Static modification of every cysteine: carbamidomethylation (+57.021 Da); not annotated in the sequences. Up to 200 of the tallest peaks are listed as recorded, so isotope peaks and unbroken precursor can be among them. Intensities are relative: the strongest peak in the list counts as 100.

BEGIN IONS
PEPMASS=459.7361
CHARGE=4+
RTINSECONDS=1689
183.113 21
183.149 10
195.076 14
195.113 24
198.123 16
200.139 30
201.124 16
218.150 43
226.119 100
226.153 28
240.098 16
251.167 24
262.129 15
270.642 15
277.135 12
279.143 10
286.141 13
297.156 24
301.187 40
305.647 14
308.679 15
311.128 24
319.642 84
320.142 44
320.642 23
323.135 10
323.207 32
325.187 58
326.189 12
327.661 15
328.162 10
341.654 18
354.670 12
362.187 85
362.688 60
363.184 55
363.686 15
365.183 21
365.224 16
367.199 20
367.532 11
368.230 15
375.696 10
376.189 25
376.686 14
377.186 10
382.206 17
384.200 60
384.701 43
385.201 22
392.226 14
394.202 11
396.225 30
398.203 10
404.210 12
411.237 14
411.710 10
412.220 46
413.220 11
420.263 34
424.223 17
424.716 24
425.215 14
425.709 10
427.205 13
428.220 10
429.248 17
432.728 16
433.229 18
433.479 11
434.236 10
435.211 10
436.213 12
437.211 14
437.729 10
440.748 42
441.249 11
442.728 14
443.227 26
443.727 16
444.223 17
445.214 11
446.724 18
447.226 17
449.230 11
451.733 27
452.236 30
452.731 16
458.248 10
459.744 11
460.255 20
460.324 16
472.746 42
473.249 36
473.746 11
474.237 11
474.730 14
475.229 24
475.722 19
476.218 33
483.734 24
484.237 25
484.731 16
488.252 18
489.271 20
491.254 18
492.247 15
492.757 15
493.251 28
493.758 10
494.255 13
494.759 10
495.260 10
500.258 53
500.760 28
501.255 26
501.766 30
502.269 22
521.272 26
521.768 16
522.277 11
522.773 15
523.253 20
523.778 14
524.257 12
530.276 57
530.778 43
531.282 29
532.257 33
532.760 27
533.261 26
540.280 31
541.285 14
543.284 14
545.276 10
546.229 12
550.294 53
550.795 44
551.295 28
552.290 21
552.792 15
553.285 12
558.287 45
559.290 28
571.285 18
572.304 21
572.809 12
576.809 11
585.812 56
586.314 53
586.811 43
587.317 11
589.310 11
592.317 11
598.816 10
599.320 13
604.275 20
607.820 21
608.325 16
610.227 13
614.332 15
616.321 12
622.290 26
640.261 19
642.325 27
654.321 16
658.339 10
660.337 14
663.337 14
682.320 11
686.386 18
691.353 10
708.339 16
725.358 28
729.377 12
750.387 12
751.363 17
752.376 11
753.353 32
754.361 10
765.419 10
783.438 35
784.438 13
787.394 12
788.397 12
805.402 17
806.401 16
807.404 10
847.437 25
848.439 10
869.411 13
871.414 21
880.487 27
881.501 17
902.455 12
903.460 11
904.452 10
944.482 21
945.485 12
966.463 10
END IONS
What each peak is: none made
Assignment: unidentified
Measured neutral mass: 1834.915 Da

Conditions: Proteolytic enzyme: trypsin. Instrument: Q Exactive (fragmentation by HCD).